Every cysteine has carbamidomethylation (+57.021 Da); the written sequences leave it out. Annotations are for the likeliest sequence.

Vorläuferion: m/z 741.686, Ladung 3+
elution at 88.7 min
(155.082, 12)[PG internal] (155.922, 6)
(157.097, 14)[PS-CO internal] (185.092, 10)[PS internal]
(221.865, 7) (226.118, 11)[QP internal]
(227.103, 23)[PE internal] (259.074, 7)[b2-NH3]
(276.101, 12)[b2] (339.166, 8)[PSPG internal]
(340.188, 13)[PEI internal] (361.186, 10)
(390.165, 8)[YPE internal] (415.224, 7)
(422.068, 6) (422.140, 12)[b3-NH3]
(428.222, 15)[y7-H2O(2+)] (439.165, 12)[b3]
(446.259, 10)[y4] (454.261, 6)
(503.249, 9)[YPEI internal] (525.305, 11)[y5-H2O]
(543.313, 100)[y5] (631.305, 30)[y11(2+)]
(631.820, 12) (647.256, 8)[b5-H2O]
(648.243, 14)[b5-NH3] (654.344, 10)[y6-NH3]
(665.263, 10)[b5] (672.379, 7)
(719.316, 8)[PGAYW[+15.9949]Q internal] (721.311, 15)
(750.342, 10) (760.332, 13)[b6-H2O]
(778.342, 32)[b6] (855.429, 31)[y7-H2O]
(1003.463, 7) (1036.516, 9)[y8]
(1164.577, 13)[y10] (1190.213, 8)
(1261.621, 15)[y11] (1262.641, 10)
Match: QM[+15.9949]YPEIPSPGAYW[+15.9949]QPPTTK
Assignment confidence: fair
Other possibilities: nothing close

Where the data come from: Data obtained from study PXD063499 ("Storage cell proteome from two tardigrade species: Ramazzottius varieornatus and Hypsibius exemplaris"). The study covers Ramazzottius varieornatus and Hypsibius exemplaris. Storage cells from 100 starved adults per replicate isolated in HBSS, filtered (35 µm), processed with iST kit (lysis, trypsin digestion); nanoLC C18 120 min gradient, Orbitrap Exploris 480 with FAIMS (CV -45/-60), DDA HCD. Sample conditions: material: storage cells; treatment: starved 48 h. Digestion was done with trypsin. Fragmentation by HCD; spectra measured on Orbitrap Exploris 480.